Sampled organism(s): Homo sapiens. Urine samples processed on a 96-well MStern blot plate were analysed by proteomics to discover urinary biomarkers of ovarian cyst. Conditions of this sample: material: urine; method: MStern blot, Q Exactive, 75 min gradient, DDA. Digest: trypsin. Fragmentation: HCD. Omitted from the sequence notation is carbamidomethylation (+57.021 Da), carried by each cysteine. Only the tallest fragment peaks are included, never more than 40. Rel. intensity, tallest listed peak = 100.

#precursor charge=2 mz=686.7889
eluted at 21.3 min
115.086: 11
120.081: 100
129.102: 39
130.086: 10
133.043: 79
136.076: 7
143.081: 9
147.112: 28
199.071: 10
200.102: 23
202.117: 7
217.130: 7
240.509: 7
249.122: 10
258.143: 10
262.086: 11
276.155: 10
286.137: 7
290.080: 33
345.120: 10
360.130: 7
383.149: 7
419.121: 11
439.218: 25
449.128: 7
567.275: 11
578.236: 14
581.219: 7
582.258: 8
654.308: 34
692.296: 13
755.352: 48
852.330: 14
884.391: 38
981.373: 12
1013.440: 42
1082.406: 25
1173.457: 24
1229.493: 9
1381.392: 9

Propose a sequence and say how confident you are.
(carb)-GVCEETSGAYEK, 99%

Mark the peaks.
129.102	y1-H2O
130.086	y1-NH3
133.043	immonium C(cam)
136.076	immonium Y
147.112	y1
200.102	b2
258.143	y2-H2O
262.086	internal CE-CO
276.155	y2
290.080	internal CE
360.130	b3
419.121	internal CEE
439.218	y3
567.275	y5
578.236	y10-H2O++
654.308	y6
755.352	y7
884.391	y8
1013.440	y9
1173.457	y10

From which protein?
Protein AMBP (AMBP, P02760), residues 89 to 100.

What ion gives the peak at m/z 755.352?
Peak at m/z 755.352, assigned y7: the last 7 residues (TSGAYEK), charge 1+.

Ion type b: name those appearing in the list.
b2 and b3.